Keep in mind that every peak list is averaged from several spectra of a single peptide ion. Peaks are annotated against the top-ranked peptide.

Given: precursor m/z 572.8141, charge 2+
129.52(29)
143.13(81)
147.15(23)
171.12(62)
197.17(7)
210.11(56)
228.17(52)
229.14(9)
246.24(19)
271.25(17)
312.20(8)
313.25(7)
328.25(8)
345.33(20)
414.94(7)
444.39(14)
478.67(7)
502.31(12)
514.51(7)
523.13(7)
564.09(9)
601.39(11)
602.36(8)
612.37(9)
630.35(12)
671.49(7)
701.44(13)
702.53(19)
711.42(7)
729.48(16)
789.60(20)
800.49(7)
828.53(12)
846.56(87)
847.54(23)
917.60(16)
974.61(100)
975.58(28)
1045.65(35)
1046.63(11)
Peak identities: y1 = 147.15, y2 = 246.24, y3 = 345.33, y4 = 444.39, y6 = 702.53, y7 = 789.60, y8 = 846.56, y9 = 917.60, y10 = 974.61, y11 = 1045.65, b2 = 171.12, b3 = 228.17, b8 = 701.44, b9 = 800.49, y8-H2O = 828.53, y8-H2O(2+) = 414.94, y11-H2O(2+) = 514.51, b3-H2O = 210.11, a2 = 143.13, a4 = 271.25, a5 = 328.25, p-H2O(2+) = 564.09, y8+i = 847.54, y10+i = 975.58, y11+i = 1046.63
Top candidate: VAGAGSEEVVVK [99%]
Modifications: none
Monoisotopic mass: 1143.6136 Da
Backbone bonds with an ion: 10 of 11

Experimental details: Sample origin: Zea mays. Fragmentation | HCD. Fragment tolerance: 0.5 m/z.